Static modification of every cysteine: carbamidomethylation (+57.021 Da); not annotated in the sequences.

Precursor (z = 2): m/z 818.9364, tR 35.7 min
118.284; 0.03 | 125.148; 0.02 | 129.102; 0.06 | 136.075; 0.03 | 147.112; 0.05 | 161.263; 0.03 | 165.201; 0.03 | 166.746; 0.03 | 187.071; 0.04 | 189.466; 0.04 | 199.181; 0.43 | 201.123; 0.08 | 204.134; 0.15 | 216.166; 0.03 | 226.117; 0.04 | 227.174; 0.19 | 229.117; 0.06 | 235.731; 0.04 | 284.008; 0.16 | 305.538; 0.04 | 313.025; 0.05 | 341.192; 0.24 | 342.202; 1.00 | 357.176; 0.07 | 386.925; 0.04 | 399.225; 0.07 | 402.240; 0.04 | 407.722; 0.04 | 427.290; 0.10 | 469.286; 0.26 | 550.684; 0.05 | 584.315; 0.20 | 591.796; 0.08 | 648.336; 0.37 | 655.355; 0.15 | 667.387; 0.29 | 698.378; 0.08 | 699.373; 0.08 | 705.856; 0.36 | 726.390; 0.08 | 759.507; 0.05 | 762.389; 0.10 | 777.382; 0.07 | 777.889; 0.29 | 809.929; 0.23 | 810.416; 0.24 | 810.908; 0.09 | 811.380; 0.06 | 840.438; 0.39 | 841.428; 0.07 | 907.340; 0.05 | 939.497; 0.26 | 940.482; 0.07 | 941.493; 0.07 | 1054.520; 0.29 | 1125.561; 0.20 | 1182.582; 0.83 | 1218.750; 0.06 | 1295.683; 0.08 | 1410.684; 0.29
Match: LLDLGADVNAADKHGK
Confidence: secure, 99%
Also possible: none in contention
PTMs: none
Molecular formula: C70H117N21O24
Calculated mass: 1635.8580 Da
Precursor error: +0.1 ppm
Bond coverage: 15 of 15
Protein's organism: Homo sapiens
Residues whose order the peaks leave open: none
Labelled peaks:
129.102: y1-H2O
147.112: y1
187.071: AD internal
199.181: a2
201.123: LD-CO internal
204.134: y2
227.174: b2
229.117: LD internal
341.192: y3
342.202: b3
357.176: DLGA internal
399.225: LDLG internal
469.286: y4
584.315: y5
591.796: y12++
648.336: y13++
655.355: y6
698.378: b7
705.856: y14++
726.390: y7
762.389: y15++
809.929: parent-H2O++
810.416: parent-NH3++
840.438: y8
939.497: y9
1054.520: y10
1125.561: y11
1182.582: y12
1295.683: y13
1410.684: y14

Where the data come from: Source organism: Homo sapiens. Digestion of the proteins employed trypsin. Peptide fragmentation: HCD.